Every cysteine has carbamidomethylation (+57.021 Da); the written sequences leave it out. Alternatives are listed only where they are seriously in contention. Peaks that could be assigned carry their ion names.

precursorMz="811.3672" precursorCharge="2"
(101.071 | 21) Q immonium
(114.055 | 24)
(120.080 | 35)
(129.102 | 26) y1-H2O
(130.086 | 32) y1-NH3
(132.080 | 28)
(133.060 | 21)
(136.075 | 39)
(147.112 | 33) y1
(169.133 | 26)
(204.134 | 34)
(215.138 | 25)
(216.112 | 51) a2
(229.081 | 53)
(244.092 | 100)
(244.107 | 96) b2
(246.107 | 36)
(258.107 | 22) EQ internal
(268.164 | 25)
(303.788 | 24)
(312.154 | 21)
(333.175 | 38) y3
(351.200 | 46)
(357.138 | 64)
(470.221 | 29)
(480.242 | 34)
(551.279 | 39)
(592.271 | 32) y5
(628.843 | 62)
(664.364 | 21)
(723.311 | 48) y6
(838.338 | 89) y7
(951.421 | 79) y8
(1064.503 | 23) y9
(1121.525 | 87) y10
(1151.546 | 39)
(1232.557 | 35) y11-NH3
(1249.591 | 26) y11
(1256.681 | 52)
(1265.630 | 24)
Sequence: GWEQGLLDMCVGEK
Probability correct: 99%
Modified residues: only the fixed ones | Precursor mass error: -4.8 ppm | Share of listed intensity explained: 45% | Precursor neutral mass: 1620.720 Da

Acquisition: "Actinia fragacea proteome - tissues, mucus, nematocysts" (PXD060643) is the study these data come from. Sample from Actinia fragacea. Recorded for this sample: extract: SDT buffer protein extract, trypsin digest. The protein sample was treated with trypsin for digestion. Run on Q Exactive HF, fragmented with HCD.